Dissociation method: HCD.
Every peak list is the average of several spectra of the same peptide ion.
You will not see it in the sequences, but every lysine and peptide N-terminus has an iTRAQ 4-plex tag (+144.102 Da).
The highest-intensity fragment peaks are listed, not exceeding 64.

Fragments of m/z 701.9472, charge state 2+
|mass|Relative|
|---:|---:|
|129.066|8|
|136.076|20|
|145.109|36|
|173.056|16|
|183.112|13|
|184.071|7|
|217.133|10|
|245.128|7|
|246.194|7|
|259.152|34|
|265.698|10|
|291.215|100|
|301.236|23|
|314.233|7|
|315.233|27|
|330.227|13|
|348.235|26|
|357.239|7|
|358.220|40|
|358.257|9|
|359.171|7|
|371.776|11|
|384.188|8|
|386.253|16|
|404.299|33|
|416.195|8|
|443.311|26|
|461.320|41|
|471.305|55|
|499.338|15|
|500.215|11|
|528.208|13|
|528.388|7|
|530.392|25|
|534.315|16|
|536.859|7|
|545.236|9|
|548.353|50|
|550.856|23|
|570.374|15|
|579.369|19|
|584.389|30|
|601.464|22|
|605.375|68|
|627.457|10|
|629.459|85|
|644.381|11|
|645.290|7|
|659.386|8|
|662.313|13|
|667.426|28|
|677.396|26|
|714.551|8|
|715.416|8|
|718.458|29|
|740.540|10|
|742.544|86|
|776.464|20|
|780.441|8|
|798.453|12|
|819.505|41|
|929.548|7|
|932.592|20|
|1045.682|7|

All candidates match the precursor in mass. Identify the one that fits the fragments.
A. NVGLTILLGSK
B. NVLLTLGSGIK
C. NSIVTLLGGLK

B, namely NVLLTLGSGIK. In terms of matched b and y ions, the counts are 5 for A, 13 for B and 5 for C.

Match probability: 99%
Ion assignments: intact tag = 145.109 | b1+ = 259.152 | y1+ = 291.215 | a2+ = 330.227 | b2+ = 358.220 | y2+ = 404.299 | a3+ = 443.311 | y3+ = 461.320 | b3+ = 471.305 | y4+ = 548.353 | b4+ = 584.389 | y5+ = 605.375 | b5-H2O+ = 667.426 | y6+ = 718.458 | y7+ = 819.505 | y8+ = 932.592 | y9+ = 1045.682